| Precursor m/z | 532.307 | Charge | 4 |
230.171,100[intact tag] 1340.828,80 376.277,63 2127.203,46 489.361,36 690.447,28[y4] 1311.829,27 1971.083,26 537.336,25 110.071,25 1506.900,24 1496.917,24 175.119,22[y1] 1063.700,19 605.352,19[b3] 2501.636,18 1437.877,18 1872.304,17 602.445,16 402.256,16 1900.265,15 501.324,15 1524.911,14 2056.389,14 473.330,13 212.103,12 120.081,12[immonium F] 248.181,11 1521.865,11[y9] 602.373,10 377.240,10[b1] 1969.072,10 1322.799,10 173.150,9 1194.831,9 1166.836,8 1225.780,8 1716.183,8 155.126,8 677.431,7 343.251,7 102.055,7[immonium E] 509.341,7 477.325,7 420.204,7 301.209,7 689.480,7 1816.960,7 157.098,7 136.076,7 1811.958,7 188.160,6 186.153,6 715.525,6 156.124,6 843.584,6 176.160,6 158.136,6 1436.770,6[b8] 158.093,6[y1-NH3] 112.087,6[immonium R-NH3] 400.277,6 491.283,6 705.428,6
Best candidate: [TMT6plex]-FIDEETK[TMT6plex]DTK[TMT6plex]GR, high
Mods: a TMT 6/10/11-plex tag on the N-terminus, a TMT 6/10/11-plex tag on K7 and a TMT 6/10/11-plex tag on K10; Explained intensity: 22%; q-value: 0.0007; Protein's organism: Homo sapiens; Order not shown by the fragments: I2-D3, E4-D8, T9-G11

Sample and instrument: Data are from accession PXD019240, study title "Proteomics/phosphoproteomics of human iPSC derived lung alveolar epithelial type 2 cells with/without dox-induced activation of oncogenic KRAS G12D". Sample from Homo sapiens. Recorded for this sample: strain: iPSC line with NKX2-1 GFP and SFTPC tdTomato reporters; material: iPSC-derived alveolar epithelial type 2 cells; genotype: doxycycline-inducible KRAS G12D in AAVS1; extract: whole proteome; tmt mix: doxycycline vs vehicle. Protease: trypsin. Recorded on Q Exactive HF-X. Peaks come from MaxQuant's processed lists, in which most multiply charged fragments are given as 1+.